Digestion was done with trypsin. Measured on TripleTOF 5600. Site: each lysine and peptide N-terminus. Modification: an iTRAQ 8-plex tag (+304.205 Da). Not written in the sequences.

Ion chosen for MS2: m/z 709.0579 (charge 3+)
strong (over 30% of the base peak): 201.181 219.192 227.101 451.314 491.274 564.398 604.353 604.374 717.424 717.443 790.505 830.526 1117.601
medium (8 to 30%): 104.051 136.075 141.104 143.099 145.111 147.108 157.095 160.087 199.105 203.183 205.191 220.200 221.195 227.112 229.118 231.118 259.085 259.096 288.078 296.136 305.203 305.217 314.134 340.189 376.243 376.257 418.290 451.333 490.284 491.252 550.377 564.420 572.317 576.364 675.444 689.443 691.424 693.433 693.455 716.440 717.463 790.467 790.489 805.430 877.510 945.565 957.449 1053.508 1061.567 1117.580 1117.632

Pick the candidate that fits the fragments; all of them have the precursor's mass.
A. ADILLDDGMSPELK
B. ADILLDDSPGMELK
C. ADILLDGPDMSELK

Answer: A
Ion matches (b and y): 11 for A, 9 for B and 9 for C.

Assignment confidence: almost certain
Fragment matches: {"104.051": "imm(M)", "199.105": "int PE-CO", "227.101": "int PE", "229.118": "int DI", "314.134": "int SPE", "376.243": "b1", "451.314": "y1", "491.274": "b2", "564.398": "y2", "576.364": "a3", "604.353": "b3", "675.444": "y3-H2O", "689.443": "a4", "693.455": "y3", "717.443": "b4", "790.505": "y4", "830.526": "b5", "945.565": "b6", "1117.601": "b8"}